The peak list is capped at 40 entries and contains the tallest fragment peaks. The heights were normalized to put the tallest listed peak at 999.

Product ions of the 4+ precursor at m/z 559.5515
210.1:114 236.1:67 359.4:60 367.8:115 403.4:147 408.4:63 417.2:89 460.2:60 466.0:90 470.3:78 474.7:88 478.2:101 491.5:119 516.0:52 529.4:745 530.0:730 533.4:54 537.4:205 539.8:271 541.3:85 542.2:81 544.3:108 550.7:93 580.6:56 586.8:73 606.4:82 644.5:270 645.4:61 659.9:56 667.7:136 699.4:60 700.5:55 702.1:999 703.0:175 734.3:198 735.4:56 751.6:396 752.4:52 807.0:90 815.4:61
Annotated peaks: 544.3 y_4; 530.0 y_9++; 702.1 y_12++ +DDL; 751.6 y_13++ +V; 667.7 y_17+++; 236.1 b_2 +TK[Label:13C(6)]; 478.2 b_4 +LE; 606.4 b_5 +Q; 734.3 b_6 +Q; 367.8 b_6++; 417.2 b_7++ +V; 474.7 b_8++ +D; 460.2 b_4-H2O; 644.5 y_11++ or b_11-H2O++; 735.4 b_6 isotope
Leading candidate: TK[Label:13C(6)]LEQQVDDLEGSLEQEK[Label:13C(6)]K[Label:13C(6)]
Confidence in the match: 99%
Modified residues: a heavy SILAC label on K2, a heavy SILAC label on K18 and a heavy SILAC label on K19
Theoretical neutral mass: 2234.1776 Da
Intensity explained: 54%
Bonds covered: 8 of 18
Precursor neutral mass: 2234.177 Da
Order taken from the database: T1-K2, L3-E4, D9-L10, E11-E15, Q16-K19

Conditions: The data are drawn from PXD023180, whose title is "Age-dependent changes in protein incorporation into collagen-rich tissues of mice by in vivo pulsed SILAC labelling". Organism of origin: Mus musculus. The peptides result from digestion with trypsin. How were the ions fragmented? By CID. Fragment m/z values are accurate only to about 0.5.